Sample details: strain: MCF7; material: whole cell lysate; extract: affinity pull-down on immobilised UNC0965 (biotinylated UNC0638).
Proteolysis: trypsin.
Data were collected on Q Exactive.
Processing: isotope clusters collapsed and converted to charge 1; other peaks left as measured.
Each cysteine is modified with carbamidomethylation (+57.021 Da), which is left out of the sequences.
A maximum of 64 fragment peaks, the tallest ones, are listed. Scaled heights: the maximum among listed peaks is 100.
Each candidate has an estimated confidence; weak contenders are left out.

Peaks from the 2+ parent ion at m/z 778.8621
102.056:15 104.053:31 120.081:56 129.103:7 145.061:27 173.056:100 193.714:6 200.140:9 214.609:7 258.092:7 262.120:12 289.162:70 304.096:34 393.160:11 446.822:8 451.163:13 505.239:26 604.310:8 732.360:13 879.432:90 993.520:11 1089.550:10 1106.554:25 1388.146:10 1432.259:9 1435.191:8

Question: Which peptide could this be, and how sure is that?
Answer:
1. (carb)-EMFNLFQVTDNR, probability 90%

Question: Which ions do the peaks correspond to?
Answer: b1 = 173.056; y7 = 879.432; y2 = 289.162; imm(F) = 120.081; b2 = 304.096; imm(M) = 104.053; a1 = 145.061; y4 = 505.239; y9 = 1106.554; imm(E) = 102.056; y6 = 732.360; b3 = 451.163; internal FN = 262.120; internal MFN = 393.160; y9-NH3 = 1089.550; y5 = 604.310